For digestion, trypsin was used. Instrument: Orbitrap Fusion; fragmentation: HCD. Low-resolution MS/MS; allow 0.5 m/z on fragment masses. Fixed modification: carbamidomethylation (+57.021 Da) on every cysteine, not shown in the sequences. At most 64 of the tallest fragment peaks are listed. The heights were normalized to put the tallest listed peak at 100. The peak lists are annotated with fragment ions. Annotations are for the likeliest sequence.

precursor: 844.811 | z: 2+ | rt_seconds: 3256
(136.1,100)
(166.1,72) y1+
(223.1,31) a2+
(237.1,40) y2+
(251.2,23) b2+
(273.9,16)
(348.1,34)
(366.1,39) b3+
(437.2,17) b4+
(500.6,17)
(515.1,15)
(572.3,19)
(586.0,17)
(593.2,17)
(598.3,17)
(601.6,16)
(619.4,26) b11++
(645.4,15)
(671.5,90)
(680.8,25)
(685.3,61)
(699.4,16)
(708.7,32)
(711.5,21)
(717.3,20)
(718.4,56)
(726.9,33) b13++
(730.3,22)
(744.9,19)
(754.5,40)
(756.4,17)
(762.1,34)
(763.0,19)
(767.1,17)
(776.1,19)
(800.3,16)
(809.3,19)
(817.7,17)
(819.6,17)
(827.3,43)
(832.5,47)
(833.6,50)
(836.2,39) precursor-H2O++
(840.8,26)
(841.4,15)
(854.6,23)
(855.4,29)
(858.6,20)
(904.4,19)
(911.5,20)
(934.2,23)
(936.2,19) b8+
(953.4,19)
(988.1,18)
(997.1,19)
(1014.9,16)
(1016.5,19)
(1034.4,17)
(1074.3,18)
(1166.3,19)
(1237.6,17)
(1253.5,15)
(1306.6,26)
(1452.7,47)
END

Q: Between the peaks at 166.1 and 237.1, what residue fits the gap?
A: A gap of 71.0 fits alanine (A), residue mass 71.0.

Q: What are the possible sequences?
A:
1. YSDASDCHGEDSQAF (0.99)

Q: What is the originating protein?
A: Alpha-2-macroglobulin (A2M, P01023), residues 272 to 286.